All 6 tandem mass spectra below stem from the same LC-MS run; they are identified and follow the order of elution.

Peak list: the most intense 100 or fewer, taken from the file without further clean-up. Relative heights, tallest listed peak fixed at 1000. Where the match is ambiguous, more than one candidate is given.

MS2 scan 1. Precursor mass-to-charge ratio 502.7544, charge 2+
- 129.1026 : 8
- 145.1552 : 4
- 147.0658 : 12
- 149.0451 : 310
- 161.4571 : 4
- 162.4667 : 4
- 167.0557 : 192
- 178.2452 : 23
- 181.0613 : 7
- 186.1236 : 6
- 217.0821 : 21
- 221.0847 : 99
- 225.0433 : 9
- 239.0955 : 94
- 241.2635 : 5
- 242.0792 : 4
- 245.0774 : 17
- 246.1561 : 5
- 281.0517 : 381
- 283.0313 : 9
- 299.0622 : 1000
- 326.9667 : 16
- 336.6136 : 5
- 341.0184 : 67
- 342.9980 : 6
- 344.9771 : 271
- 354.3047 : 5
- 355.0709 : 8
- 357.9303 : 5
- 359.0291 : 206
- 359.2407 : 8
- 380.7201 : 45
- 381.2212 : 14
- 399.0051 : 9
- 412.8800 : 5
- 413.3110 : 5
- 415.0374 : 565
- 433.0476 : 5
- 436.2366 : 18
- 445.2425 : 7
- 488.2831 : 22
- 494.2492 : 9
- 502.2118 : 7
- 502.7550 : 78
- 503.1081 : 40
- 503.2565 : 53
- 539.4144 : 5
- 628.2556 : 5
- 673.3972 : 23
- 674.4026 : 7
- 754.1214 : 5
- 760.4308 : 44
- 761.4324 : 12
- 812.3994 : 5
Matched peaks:
217.0821 a2
245.0774 b2
246.1561 y2
359.2407 y3
380.7201 y7++
381.2212 y7++ isotope
436.2366 y8-H2O++
445.2425 y8++
488.2831 y4
502.7550 prec++
503.2565 prec++ isotope
628.2556 b6-H2O
673.3972 y6
674.4026 y6 isotope
760.4308 y7
761.4324 y7 isotope
Top candidate: DESGKEIAR
How sure: 90%
Mods: none; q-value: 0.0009

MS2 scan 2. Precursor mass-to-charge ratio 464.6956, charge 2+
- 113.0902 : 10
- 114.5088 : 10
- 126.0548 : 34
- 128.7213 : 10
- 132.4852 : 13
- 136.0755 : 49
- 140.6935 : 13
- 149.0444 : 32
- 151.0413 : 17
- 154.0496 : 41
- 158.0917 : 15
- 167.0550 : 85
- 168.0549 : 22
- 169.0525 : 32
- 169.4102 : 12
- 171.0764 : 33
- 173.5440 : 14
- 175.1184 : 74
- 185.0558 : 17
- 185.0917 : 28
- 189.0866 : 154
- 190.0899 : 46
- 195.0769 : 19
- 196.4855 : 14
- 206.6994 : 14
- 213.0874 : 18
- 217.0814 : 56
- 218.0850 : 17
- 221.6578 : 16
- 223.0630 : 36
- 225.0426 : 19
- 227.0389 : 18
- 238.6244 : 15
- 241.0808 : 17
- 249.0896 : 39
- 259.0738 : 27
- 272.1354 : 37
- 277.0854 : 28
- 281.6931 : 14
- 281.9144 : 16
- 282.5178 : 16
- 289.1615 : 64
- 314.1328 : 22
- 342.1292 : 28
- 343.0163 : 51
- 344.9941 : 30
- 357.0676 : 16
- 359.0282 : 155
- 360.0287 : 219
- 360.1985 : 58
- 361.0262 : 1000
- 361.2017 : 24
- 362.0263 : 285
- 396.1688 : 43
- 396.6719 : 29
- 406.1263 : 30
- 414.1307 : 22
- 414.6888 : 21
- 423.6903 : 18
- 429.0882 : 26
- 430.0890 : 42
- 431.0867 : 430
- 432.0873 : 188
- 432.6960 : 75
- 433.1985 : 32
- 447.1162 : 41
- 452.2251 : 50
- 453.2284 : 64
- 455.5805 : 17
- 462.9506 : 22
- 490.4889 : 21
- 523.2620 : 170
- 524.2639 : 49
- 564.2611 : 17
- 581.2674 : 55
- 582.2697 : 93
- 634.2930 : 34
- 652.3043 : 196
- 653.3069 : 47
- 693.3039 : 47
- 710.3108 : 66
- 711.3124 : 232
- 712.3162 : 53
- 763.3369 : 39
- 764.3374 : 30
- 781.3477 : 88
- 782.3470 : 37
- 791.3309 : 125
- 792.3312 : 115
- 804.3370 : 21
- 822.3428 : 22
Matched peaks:
136.0755 Y immonium
158.0917 y1-NH3
175.1184 y1
213.0874 b2-CH4SO
249.0896 a2
259.0738 b2-H2O
272.1354 y2-NH3
277.0854 b2
289.1615 y2
342.1292 b3-CH4SO
360.1985 y3
361.2017 y3 isotope
406.1263 b3
432.6960 prec-CH4SO++
433.1985 prec-CH4SO++ isotope
523.2620 y4
524.2639 y4 isotope
634.2930 y5-H2O
652.3043 y5
653.3069 y5 isotope
763.3369 y6-H2O
764.3374 y6-H2O isotope
781.3477 y6
782.3470 y6 isotope
Top candidate: M[Oxidation]EEYANR
How sure: 99%
Mods: oxidation on M1; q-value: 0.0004

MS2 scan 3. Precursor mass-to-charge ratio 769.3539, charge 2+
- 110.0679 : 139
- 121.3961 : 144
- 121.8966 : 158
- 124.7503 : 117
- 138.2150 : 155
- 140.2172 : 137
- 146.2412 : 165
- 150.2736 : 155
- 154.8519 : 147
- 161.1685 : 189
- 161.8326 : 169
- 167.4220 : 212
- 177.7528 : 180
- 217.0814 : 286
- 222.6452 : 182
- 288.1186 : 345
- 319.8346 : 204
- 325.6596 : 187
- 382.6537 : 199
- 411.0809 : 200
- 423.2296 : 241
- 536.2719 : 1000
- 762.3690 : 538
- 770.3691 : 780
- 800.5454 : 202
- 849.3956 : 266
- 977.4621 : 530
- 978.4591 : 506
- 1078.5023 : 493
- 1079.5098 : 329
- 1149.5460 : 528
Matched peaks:
217.0814 b2
288.1186 b3
536.2719 y4
762.3690 y6
849.3956 y7
977.4621 y9
978.4591 y9 isotope
1078.5023 y10
1079.5098 y10 isotope
1149.5460 y11
Top candidate: TDATATGASPEPYEK
How sure: 99%
Mods: none; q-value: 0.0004; From protein: Glucose-6-phosphate 1-dehydrogenase (zwf, O54537); Species: Streptococcus pneumoniae

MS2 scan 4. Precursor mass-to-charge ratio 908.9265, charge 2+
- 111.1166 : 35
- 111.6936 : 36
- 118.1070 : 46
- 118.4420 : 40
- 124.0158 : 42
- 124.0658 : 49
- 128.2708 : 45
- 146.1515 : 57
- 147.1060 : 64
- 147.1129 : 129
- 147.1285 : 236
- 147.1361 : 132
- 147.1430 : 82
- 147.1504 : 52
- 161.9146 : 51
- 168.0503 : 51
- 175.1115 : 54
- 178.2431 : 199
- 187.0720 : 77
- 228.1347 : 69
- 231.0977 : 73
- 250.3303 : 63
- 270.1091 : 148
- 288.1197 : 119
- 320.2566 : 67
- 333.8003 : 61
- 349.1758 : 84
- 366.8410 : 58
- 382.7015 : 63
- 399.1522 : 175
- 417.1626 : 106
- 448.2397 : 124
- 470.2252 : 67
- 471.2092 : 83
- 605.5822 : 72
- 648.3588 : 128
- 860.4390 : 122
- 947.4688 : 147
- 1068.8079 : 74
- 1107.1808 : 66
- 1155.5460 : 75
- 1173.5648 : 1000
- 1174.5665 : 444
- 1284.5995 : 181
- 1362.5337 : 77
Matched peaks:
147.1129 y1
187.0720 b2
228.1347 internal VQ
231.0977 internal ET
270.1091 b3-H2O
288.1197 b3
349.1758 y3
399.1522 b4-H2O
417.1626 b4
448.2397 y4
648.3588 y6
860.4390 y8
947.4688 y9
1155.5460 y11-H2O
1173.5648 y11
1174.5665 y11 isotope
1284.5995 y12-NH3
Top candidate: GETEVQPESPDTVVSDK
How sure: 99%
Mods: none; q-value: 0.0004; From protein: Immunoglobulin A1 protease (iga, Q97QP7); Species: Streptococcus pneumoniae

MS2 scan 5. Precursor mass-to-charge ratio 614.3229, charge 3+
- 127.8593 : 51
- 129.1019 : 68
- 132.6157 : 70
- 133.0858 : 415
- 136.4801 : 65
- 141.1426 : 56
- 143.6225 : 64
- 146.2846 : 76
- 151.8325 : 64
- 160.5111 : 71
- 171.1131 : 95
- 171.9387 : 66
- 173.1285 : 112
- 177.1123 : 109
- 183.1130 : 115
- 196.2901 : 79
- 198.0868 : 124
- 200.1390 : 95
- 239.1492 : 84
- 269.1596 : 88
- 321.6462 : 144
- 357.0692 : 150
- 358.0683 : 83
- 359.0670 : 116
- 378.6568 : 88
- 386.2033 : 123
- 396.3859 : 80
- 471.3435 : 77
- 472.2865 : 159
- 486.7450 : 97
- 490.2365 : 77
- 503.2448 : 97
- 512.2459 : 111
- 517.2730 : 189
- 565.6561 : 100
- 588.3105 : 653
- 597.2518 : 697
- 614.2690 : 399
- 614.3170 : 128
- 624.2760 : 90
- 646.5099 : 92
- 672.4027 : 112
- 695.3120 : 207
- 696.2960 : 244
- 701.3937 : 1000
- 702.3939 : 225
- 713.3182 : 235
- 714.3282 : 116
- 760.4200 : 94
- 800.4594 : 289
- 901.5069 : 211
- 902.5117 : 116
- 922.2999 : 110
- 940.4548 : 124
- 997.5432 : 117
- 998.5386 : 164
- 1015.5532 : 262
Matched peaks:
129.1019 y1-H2O
171.1131 internal VA
200.1390 a2
386.2033 y3-NH3
517.2730 y4
588.3105 y5
624.2760 b6-H2O
695.3120 b7-H2O
696.2960 b7-NH3
701.3937 y6
702.3939 y6 isotope
713.3182 b7
714.3282 b7 isotope
800.4594 y7
901.5069 y8
902.5117 y8 isotope
940.4548 b9
997.5432 y9-H2O
998.5386 y9-NH3
1015.5532 y9
Top candidate: QVANNDAINTVIANQQK
How sure: 90%
Mods: none; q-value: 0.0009; From protein: Peptidoglycan hydrolase PcsB (pcsB, A0A0H2US70); Species: Streptococcus pneumoniae

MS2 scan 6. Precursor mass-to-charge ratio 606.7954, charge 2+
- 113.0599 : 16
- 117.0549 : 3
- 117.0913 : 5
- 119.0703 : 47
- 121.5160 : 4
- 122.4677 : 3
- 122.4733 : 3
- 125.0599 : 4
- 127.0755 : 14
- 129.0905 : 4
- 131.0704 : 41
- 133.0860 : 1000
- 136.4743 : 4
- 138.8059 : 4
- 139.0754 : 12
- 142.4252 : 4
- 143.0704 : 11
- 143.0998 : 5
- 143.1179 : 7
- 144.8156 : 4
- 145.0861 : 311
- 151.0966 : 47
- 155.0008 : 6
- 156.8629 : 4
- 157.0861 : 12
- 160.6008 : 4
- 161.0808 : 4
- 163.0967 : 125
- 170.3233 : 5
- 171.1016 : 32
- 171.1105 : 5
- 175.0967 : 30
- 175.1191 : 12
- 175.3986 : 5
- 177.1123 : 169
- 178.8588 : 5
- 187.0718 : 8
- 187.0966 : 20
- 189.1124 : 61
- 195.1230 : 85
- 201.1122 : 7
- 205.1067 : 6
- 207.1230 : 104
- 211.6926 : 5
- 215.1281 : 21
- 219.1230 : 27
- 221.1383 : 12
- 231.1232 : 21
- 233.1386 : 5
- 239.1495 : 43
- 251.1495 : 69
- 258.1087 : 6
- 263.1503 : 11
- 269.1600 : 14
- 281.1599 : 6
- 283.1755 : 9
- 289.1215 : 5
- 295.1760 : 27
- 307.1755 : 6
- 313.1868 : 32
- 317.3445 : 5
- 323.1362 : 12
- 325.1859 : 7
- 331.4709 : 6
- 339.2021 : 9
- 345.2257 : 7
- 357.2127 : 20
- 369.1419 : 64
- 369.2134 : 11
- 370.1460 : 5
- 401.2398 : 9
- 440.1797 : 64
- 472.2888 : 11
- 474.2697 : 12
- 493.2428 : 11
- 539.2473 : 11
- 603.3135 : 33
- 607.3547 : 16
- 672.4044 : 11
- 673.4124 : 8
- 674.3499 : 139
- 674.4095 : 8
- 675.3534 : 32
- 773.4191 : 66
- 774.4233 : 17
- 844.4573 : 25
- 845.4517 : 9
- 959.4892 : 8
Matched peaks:
175.1191 y1
345.2257 y3
369.1419 b4
370.1460 b4 isotope
440.1797 b5
474.2697 y4
539.2473 b6
603.3135 y5
674.3499 y6
675.3534 y6 isotope
773.4191 y7
774.4233 y7 isotope
844.4573 y8
959.4892 y9
Top candidate: [Gln->pyro-Glu]-QAADAVAEEAVR
How sure: 90%
Mods: cyclisation to pyroglutamate on the N-terminus; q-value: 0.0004; From protein: Small ribosomal subunit protein uS2 (rpsB, Q97N56); Species: Streptococcus pneumoniae

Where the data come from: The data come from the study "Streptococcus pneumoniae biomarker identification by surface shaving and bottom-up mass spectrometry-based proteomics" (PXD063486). The analysed material came from Streptococcus pneumoniae. Cells grown 18 h on Columbia blood agar, washed in PBS, immobilised in LPI flow cells, surface-shaved with trypsin 20 min, overnight digestion, desalted; nanoLC C18, 90 min gradient, Orbitrap DDA HCD, label-free quantification. Cleaved with trypsin.